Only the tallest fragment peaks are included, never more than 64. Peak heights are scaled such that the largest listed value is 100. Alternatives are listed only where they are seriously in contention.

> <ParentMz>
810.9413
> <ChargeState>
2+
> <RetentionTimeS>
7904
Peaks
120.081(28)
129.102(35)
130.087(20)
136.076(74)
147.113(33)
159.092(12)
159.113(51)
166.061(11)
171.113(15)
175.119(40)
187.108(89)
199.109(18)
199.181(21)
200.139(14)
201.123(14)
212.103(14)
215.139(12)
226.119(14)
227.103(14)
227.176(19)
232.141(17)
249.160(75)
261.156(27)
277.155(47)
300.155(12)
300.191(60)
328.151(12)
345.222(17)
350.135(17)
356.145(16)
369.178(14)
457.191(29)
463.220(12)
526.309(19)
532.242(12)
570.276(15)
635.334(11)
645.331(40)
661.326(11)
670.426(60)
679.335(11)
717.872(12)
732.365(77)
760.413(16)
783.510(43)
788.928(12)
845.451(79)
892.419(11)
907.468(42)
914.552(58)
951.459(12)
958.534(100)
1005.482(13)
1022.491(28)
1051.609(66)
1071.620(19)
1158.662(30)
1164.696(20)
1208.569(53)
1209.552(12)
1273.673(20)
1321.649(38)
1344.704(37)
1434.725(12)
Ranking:
1. TPEELHMLPAITLR (confident, 99%)
Chemical formula: C72H121N19O21S
Cleavages seen: 9 of 13
Protein match: Transmembrane protein (tag-280, Q9U3J2)
Protein's organism: Caenorhabditis elegans
Measured neutral mass: 1619.868 Da
Stretches of unproven order: P9-L13
Peaks accounted for: a2 (171.113) | y1 (175.119) | b2 (199.109) | a3 (300.155) | b3 (328.151) | int PEE (356.145) | b4 (457.191) | y9++ (526.309) | b5 (570.276) | y6 (670.426) | y13++ (760.413) | y7 (783.510) | y8 (914.552) | b8 (951.459) | y9 (1051.609) | y10 (1164.696)

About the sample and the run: Species in the dataset: Caenorhabditis elegans and Homo sapiens. Digestion enzyme: trypsin. Instrument and fragmentation method: Q Exactive HF, HCD.